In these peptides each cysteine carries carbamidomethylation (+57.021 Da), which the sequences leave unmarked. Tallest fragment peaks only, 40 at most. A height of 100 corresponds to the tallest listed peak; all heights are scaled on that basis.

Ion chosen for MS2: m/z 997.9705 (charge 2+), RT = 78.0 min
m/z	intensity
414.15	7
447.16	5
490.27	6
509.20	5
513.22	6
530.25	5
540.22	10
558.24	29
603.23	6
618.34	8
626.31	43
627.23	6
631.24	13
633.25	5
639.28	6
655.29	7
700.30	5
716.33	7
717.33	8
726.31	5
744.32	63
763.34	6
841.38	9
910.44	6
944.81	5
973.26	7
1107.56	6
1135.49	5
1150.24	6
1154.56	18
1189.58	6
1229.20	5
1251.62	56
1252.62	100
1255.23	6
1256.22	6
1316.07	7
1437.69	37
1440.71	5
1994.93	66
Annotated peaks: 1994.93 is precursor | 744.32 is b6 | 1251.62 is y10 | 626.31 is y10 2+ | 1437.69 is y11 | 558.24 is b5 | 1154.56 is y9 | 910.44 is y7 | 490.27 is y4 | 530.25 is a5 | 726.31 is b6-H2O
Leading candidate: IDDDVWPPFYEQPFAR
Assignment confidence: high, 90%
Modifications: none; Monoisotopic mass: 1993.9210 Da; Intensity explained: 54%; Bond coverage: 5 of 15; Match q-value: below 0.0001; From protein: DUF6298 domain-containing protein (Fjoh_4090, A5FCG5); Taxon: Flavobacterium johnsoniae

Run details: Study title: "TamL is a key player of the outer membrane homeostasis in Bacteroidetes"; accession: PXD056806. organism=Flavobacterium johnsoniae. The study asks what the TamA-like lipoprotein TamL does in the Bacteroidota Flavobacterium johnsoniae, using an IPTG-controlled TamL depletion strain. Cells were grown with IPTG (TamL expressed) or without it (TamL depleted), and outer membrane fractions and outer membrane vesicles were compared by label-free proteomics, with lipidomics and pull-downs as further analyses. Recorded for this sample: medium: CYE medium. Enzymatic digestion was performed using trypsin. Acquisition instrument: timsTOF Pro.